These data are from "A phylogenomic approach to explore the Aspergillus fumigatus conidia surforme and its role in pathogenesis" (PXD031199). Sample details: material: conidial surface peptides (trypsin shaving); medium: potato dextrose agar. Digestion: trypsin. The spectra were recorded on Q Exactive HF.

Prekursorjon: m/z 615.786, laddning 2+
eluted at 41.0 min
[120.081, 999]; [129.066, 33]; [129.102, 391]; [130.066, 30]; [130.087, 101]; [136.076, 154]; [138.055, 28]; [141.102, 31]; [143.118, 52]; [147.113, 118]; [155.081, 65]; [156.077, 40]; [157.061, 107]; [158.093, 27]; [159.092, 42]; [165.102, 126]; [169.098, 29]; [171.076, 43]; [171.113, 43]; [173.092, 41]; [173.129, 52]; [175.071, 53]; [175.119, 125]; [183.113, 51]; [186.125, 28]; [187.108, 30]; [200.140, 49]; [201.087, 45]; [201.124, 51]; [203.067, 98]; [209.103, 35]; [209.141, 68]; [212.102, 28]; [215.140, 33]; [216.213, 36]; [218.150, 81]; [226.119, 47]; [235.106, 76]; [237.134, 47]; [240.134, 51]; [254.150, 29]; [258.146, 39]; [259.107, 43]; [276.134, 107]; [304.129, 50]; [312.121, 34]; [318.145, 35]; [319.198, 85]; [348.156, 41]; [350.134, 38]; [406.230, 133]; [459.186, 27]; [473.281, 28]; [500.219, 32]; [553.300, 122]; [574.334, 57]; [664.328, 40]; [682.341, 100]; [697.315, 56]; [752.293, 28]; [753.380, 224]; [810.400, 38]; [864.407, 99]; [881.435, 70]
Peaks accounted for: y1 +K 147.113; y2 +A 218.150; y3 +T 319.198; y4 +S 406.230; y5 +F 553.300; y6 +E 682.341; y7 +A 753.380; y8 +Q 881.435; b2 +SD 203.067; b3 +F 350.134; y1-18 129.102; y1-17 130.087; y2-18 200.140; y2-17 201.124; y6-18 664.328; y8-17 864.407; a2 175.071; int. TA-18 155.081; int. TA 173.092; int. AE 201.087; int. FS 235.106; int. FQ 276.134; int. AEF 348.156; imm. F 120.081
Peptide: SDFQAEFSTAK, almost certain, 99%
Formula: C54H79N13O20; Calculated monoisotopic mass: 1229.5564 Da; Bond coverage: 9 of 10; Neutral mass: 1229.557 Da; Peptide ends: one end was not made by the enzyme